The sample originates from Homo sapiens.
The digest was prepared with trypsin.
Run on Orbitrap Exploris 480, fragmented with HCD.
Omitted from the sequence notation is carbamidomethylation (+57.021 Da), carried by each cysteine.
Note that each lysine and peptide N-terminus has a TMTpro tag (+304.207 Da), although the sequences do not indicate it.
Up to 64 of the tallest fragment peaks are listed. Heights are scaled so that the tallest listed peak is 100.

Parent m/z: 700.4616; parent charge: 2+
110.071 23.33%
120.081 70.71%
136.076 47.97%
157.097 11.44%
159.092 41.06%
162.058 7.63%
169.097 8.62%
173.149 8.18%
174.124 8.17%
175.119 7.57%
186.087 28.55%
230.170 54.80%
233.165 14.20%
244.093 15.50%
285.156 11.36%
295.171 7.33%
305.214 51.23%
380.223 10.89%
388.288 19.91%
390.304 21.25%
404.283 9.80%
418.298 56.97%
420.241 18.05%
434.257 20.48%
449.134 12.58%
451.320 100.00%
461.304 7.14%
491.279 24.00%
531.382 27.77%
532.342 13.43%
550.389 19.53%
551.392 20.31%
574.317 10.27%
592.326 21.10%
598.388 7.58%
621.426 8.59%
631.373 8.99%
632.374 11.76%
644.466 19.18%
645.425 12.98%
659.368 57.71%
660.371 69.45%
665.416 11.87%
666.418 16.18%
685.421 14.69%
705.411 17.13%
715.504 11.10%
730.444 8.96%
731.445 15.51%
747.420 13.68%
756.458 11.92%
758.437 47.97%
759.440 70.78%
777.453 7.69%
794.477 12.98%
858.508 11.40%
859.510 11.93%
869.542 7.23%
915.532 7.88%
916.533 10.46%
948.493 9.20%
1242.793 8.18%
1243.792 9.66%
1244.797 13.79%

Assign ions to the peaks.
451.320 y1+ +K
598.388 y2+ +F
685.421 y3+ +S
756.458 y4+ +A
869.542 y5+ +L
418.298 b1+ +L
531.382 b2+ +L
644.466 b3+ +L
715.504 b4+ +A
390.304 a1+
120.081 imm F
305.214 tag ion

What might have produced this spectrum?
LLLASFK, 99%

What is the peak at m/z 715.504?
Ion b4+ is the peak at m/z 715.504: the first 4 residues (LLLA), charge 1+.

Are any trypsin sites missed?
Zero.

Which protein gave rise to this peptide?
Syntaxin-8 (STX8, Q9UNK0), residues 92 to 98.

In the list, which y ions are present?
y1, y2, y3, y4 and y5.